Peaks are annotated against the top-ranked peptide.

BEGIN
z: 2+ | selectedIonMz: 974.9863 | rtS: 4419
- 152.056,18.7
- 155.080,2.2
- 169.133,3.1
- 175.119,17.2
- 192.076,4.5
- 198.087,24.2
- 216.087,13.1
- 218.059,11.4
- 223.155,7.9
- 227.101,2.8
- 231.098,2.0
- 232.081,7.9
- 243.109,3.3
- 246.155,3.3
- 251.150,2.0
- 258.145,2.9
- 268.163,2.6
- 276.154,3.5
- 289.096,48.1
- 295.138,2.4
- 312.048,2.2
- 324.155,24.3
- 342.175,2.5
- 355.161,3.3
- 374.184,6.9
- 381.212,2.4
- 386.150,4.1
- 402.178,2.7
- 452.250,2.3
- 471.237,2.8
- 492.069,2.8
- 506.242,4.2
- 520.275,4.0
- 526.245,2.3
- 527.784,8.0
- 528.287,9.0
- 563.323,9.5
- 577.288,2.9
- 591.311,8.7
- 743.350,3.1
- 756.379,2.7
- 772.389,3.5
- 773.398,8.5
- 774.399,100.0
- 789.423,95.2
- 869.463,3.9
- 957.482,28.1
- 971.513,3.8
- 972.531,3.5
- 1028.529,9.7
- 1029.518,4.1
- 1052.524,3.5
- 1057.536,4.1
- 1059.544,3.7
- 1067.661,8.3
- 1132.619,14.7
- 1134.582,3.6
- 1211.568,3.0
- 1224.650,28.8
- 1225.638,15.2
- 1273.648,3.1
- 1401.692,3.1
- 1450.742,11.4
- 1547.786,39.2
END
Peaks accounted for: 276.15: y2 +EK; 506.24: y4 +TE; 577.29: y5 +A; 773.40: y7 +PV; 957.48: y9 +PS; 1028.53: y10 +A; 1224.65: y12 +PV; 1450.74: y14 +PE; 1547.79: y15 +P; 774.40: y15^2+; 218.06: b2 +GC(cam); 289.10: b3 +A; 402.18: b4 +L; 1273.65: b13; 258.15: y2-H2O; 756.38: y7-NH3; 374.18: a4; 227.10: PE internal; 231.10: TE internal; 268.16: PVA internal; 324.16: PPE internal; 381.21: PSPV internal; 452.25: PVAPS internal; 520.28: PPEPV internal; 591.31: PPEPVA internal
Rank 1: GC(cam)ALPPEPVAPSPVATEEK
P(correct): 99%
Mods: carbamidomethylation on C2
Molecular formula: C85H137N21O29S
Theoretical neutral mass: 1947.9612 Da
Mass error: -1.6 ppm
Matched intensity: 52%
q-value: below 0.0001
Protein: Lipoprotein, putative (SPO2044, Q5LRT1)
Residues the ladder does not order: G1-C2, P6-E7, P8-V9, P11-S12, T16-E17, E18-K19

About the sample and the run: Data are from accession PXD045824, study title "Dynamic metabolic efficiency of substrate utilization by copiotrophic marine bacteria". The study's record names Alteromonas macleodii and Ruegeria pomeroyi DSS-3. Digest: trypsin. Which instrument? Orbitrap Fusion.